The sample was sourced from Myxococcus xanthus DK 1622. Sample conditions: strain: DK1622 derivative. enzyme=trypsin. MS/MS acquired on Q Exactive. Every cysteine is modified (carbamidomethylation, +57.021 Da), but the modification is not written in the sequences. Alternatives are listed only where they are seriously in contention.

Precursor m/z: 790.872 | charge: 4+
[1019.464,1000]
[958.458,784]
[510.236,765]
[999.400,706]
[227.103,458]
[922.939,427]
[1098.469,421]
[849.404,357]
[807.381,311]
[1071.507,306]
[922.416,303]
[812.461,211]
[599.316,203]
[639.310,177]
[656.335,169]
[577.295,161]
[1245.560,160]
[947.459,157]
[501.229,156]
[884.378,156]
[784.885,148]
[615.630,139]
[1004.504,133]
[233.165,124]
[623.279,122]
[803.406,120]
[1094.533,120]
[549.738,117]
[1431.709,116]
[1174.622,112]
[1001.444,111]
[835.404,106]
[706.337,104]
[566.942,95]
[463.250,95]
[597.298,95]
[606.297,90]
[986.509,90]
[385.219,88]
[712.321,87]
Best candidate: RLDVDGFSGFLSHHEFAPEPDTENSGATK
How sure: 0.99
Could also be: none
Molecular formula: C138H202N38O48; Monoisotopic mass: 3159.4534 Da; Intensity explained: 74%; Cleavages seen: 17 of 28; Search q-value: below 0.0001; Protein's organism: Myxococcus xanthus; Measured neutral mass: 3159.459 Da; Residues whose order the peaks leave open: R1-D3, V4-D5, S8-G9, L11-H13, P18-E19, S25-K29
Peak identities: 1019.464 [y10] | 958.458 [b17^2] | 510.236 [y10^2] | 227.103 [PE internal] | 922.939 [b16^2] | 849.404 [b15^2] | 807.381 [y8] | 1071.507 [b19^2] | 922.416 [y9] | 599.316 [b5] | 639.310 [b17^3] | 656.335 [b6] | 577.295 [y6] | 1245.560 [y12] | 947.459 [b9] | 501.229 [y10-H2O^2] | 784.885 [b14^2] | 615.630 [b16^3] | 623.279 [y12^2] | 803.406 [b7] | 1094.533 [b10] | 1431.709 [b13] | 1001.444 [y10-H2O] | 706.337 [y7] | 463.250 [y5] | 385.219 [b3]